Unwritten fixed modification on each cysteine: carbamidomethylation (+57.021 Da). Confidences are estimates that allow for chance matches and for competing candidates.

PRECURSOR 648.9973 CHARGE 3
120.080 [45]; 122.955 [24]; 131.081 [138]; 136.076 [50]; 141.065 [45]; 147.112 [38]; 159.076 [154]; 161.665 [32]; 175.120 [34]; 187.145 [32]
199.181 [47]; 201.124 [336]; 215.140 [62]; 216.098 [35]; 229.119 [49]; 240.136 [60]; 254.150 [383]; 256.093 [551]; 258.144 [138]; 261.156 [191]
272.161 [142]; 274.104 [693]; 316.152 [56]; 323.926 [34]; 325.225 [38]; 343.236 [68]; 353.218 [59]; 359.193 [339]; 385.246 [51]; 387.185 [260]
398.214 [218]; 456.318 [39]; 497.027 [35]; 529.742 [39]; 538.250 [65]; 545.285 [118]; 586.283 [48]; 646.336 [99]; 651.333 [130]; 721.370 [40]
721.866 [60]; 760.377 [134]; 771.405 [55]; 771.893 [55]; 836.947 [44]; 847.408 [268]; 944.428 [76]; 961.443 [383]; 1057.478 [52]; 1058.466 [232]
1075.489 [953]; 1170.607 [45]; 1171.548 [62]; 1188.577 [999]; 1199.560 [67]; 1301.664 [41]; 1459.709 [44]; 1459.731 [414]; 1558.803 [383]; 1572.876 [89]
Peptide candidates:
- ASDIVGTLINNSNTFHNK (very strong)
Modifications: none
Theoretical neutral mass: 1943.9701 Da
Precursor mass error: -0.0 ppm
Intensity explained: 91%
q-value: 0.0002
Species: Trichoplusia ni
Observed mass: 1943.970 Da
Order taken from the database: A1-S2, G6-T7
Peak annotations:
120.080 [45] (imm. F); 122.955 [24] (n/a); 131.081 [138] (y2++); 136.076 [50] (n/a); 141.065 [45] (b2-H2O); 147.112 [38] (y1); 159.076 [154] (b2); 161.665 [32] (n/a); 175.120 [34] (n/a); 187.145 [32] (internal TL-CO)
199.181 [47] (n/a); 201.124 [336] (internal DI-CO); 215.140 [62] (internal TL); 216.098 [35] (internal NT); 229.119 [49] (internal DI); 240.136 [60] (internal VGT-H2O); 254.150 [383] (internal GTL-H2O); 256.093 [551] (b3-H2O); 258.144 [138] (internal VGT); 261.156 [191] (y2)
272.161 [142] (internal GTL); 274.104 [693] (b3); 316.152 [56] (internal SDI); 323.926 [34] (n/a); 325.225 [38] (n/a); 343.236 [68] (n/a); 353.218 [59] (n/a); 359.193 [339] (a4); 385.246 [51] (internal GTLI); 387.185 [260] (b4)
398.214 [218] (y3); 456.318 [39] (n/a); 497.027 [35] (n/a); 529.742 [39] (y9-NH3++); 538.250 [65] (y9++); 545.285 [118] (y4); 586.283 [48] (y10-NH3++); 646.336 [99] (y5); 651.333 [130] (y11++); 721.370 [40] (y13-H2O++)
721.866 [60] (y13-NH3++); 760.377 [134] (y6); 771.405 [55] (n/a); 771.893 [55] (n/a); 836.947 [44] (n/a); 847.408 [268] (y7); 944.428 [76] (y8-NH3); 961.443 [383] (y8); 1057.478 [52] (y9-H2O); 1058.466 [232] (y9-NH3)
1075.489 [953] (y9); 1170.607 [45] (n/a); 1171.548 [62] (y10-NH3); 1188.577 [999] (y10); 1199.560 [67] (n/a); 1301.664 [41] (y11); 1459.709 [44] (n/a); 1459.731 [414] (y13); 1558.803 [383] (y14); 1572.876 [89] (n/a)

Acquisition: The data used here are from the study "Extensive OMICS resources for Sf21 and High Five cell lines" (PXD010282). Species in the dataset: Spodoptera frugiperda and Trichoplusia ni. Sample conditions: strain: High Five; material: cells; extract: tryptic peptides, high pH reversed-phase prefractionated; method: MaxQuant Andromeda peak list, HCD FTMS. The proteins underwent trypsin digestion. Fragment peaks have been charge-reduced to 1+ wherever their charge could be determined.